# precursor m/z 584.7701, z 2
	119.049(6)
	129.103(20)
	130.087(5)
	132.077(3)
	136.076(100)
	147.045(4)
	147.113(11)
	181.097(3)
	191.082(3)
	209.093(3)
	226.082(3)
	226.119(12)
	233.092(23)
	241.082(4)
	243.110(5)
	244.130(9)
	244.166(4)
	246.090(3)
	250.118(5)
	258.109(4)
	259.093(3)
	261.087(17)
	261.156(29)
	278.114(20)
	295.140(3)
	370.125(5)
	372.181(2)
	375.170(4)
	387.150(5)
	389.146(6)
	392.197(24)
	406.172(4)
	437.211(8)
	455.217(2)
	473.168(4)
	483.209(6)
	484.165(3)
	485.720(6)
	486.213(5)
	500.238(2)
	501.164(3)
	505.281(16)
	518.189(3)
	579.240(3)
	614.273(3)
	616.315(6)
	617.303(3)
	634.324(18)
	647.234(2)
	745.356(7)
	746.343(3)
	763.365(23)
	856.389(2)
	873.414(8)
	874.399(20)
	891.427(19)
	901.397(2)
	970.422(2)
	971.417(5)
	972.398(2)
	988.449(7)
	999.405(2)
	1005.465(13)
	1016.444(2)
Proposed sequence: YNQEELMNK
Confidence: 99%
Competing matches: none close
PTMs: none
Elemental formula: C49H77N13O18S
Calculated monoisotopic mass: 1167.5230 Da
Matched intensity: 78%
Protein match: Nuclear receptor coactivator 2 (NCOA2, Q15596)
Neutral mass: 1167.526 Da
Stretches of unproven order: none
Explained peaks: 129.103 (y1-H2O), 130.087 (y1-NH3), 136.076 (Y immonium), 147.113 (y1), 241.082 (internal-EE-H2O), 243.110 (internal-NQ), 244.130 (y2-NH3), 246.090 (internal-MN), 250.118 (a2), 258.109 (internal-QE), 259.093 (internal-EE), 261.087 (b2-NH3), 261.156 (y2), 278.114 (b2), 375.170 (y3-NH3), 387.150 (internal-QEE), 389.146 (b3-NH3), 392.197 (y3), 406.172 (b3), 437.211 (y7-H2O++), 500.238 (internal-QEEL), 505.281 (y4), 518.189 (b4-NH3), 616.315 (y5-H2O), 617.303 (y5-NH3), 634.324 (y5), 647.234 (b5-NH3), 745.356 (y6-H2O), 746.343 (y6-NH3), 763.365 (y6), 873.414 (y7-H2O), 874.399 (y7-NH3), 891.427 (y7), 988.449 (y8-NH3), 1005.465 (y8)

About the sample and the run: Species sampled: Homo sapiens. enzyme=trypsin. How were the ions fragmented? By HCD.